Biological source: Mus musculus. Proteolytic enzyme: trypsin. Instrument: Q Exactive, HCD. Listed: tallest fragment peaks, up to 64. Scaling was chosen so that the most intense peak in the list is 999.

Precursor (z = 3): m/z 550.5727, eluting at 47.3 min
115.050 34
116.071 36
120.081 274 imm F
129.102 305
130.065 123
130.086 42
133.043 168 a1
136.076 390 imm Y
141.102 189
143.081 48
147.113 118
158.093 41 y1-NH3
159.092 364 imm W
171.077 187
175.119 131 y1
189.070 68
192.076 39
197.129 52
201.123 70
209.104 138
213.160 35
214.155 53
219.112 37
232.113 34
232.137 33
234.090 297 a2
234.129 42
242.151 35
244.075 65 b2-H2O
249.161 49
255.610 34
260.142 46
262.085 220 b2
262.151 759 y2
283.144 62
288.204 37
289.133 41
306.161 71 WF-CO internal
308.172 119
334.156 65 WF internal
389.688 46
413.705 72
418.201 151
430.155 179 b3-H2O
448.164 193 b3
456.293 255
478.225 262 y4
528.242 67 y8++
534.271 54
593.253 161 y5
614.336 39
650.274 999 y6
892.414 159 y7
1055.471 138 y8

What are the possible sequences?
1. C[+57.0215]TWFYK[+114.0429]GDTDSR: 99%

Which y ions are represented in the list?
y1, y2, y4, y5, y6, y7 and y8.

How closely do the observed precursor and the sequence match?
Theoretical m/z 550.5719; mass error +1.4 ppm.

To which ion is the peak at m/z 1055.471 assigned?
The peak at m/z 1055.471 belongs to y8, i.e. the last 8 residues (YKGDTDSR), charge 1+.